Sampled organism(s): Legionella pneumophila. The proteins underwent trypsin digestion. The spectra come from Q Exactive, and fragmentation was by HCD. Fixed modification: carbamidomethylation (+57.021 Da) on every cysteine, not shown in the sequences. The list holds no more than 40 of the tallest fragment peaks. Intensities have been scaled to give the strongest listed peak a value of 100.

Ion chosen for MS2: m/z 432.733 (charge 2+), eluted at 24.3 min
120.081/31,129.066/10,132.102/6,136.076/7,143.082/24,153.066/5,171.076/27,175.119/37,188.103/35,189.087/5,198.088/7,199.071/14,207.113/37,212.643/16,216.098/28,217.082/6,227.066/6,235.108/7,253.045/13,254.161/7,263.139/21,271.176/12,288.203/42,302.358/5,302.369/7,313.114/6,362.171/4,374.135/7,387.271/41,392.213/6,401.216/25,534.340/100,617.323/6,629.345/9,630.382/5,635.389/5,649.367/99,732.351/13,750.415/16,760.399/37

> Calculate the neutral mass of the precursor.
That works out to 863.451 Da: (m/z − 1.00728) × 2.

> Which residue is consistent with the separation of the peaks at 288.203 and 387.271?
The two peaks differ by 99.068; this matches valine (V), residue mass 99.068.

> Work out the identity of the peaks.
y1 +R	175.119
y2 +L	288.203
y3 +V	387.271
y4 +F	534.340
y5 +D	649.367
y6 +T	750.415
b2 +NT	216.098
y2-NH3	271.176
b2-H2O	198.088
b2-NH3	199.071
b3-H2O	313.114
a2	188.103
TD-CO internal	189.087
TD internal	217.082
DFV internal	362.171
imm(F)	120.081

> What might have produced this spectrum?
NTDFVLR
Est. probability: 99%
Close rivals: none in contention

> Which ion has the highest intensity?
The peak at m/z 534.340 is the ion y4, which here means the last 4 residues (FVLR), charge 1+.

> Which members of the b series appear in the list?
b2.